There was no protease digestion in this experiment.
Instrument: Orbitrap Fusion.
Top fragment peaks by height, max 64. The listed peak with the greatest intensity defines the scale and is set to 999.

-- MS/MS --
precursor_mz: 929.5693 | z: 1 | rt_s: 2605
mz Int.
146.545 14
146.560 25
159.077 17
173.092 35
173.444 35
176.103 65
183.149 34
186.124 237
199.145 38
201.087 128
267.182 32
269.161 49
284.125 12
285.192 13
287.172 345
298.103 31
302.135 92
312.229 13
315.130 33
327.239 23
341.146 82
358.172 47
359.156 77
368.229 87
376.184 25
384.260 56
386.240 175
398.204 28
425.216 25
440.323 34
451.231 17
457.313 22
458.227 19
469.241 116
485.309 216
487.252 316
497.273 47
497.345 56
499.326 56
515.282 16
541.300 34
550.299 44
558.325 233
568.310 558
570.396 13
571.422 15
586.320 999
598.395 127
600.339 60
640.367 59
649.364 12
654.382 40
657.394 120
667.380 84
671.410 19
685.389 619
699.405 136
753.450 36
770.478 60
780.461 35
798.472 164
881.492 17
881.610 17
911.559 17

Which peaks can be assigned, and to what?
571.422 is y5+ | 201.087 is b2+ | 302.135 is b3+ | 359.156 is b4+ | 487.252 is b5+ | 586.320 is b6+ | 685.389 is b7+ | 798.472 is b8+ | 341.146 is b4-H2O+ | 469.241 is b5-H2O+ | 568.310 is b6-H2O+ | 667.380 is b7-H2O+ | 780.461 is b8-H2O+ | 173.092 is a2+ | 558.325 is a6+ | 657.394 is a7+ | 770.478 is a8+ | 911.559 is precursor-H2O+ | 159.077 is int. TG | 186.124 is int. GK | 199.145 is int. VV | 269.161 is int. TGK-H2O | 285.192 is int. GKV | 287.172 is int. TGK | 312.229 is int. VVI | 327.239 is int. KVV | 384.260 is int. GKVV | 386.240 is int. TGKV | 440.323 is int. KVVI

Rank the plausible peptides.
AETGKVVII (prob. 0.99)